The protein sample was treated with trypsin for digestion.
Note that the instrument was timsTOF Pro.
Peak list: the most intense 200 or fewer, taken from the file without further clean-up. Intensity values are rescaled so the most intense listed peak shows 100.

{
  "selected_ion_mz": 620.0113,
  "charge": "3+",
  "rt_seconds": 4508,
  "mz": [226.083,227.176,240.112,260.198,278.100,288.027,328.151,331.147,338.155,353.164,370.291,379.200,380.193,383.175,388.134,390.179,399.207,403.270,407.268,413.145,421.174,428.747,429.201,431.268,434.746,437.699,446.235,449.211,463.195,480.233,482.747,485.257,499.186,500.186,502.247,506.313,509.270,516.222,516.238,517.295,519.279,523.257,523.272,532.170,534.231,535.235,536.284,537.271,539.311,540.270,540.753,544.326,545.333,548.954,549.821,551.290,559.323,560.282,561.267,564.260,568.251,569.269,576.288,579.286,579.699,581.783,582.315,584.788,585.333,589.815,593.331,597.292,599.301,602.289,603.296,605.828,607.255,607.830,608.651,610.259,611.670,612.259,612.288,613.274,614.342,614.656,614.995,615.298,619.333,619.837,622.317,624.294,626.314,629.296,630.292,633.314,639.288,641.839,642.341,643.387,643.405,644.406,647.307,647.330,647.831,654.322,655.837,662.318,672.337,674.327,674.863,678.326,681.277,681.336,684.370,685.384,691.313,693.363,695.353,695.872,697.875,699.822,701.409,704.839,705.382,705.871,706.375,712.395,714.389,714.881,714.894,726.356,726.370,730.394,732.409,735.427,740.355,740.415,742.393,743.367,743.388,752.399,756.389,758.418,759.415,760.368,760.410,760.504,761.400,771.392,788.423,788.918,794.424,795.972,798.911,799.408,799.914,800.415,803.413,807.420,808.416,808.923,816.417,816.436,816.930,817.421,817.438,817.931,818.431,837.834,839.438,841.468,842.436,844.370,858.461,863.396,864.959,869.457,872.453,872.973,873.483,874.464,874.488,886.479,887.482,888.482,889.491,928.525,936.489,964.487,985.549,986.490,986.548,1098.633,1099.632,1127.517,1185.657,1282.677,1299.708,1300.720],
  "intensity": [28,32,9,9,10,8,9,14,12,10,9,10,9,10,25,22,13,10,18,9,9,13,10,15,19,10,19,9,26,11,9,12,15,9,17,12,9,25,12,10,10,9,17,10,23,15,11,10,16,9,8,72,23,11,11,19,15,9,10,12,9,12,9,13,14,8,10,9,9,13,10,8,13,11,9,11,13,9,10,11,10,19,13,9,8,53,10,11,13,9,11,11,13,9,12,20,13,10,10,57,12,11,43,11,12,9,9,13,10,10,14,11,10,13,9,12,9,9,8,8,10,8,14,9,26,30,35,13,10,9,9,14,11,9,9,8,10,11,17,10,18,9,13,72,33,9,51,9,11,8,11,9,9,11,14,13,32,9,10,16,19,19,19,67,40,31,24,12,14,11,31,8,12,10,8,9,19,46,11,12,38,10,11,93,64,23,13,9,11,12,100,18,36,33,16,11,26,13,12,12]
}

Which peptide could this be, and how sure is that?
LIGFQNSLVQDVHFIK
Confidence: 0.99
Other candidates: none

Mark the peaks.
985.549 = y8 | 886.479 = y7 | 544.326 = y4 | 758.418 = y6 | 816.436 = y14++ | 887.482 = y7 iso1 | 643.387 = y5 | 760.410 = b7 | 869.457 = y7-NH3 | 873.483 = b8 | 986.548 = y8 iso1 | 706.375 = y12-NH3++ iso1 | 1098.633 = y9 | 759.415 = y6 iso1 | 799.914 = b14++ | 227.176 = b2 | 705.871 = y12-NH3++ | 705.382 = y12-H2O++ | 1185.657 = y10 | 888.482 = y7 iso2 | 545.333 = y4 iso1 | 390.179 = int FQN | 434.746 = y7-H2O++ | 407.268 = y3 | 742.393 = b7-H2O | 1099.632 = y9 iso1 | 807.420 = y14-H2O++ | 559.323 = b5 | 431.268 = b4 | 889.491 = y7 iso3 | 1282.677 = y11-NH3 | 872.973 = y15++ | 1300.720 = y11 iso1 | 1299.708 = y11 | 549.821 = y9++ | 740.415 = y6-H2O | 874.488 = b8 iso1 | 403.270 = a4 | 582.315 = y15+++ | 743.367 = b7-NH3 | 642.341 = y11-NH3++ iso1 | 593.331 = y10++ | 641.839 = y11-NH3++ | 714.389 = y12++ | 260.198 = y2 | 732.409 = a7 | 800.415 = b14++ iso1 | 714.894 = y12++ iso1 | 614.342 = parent-NH3+++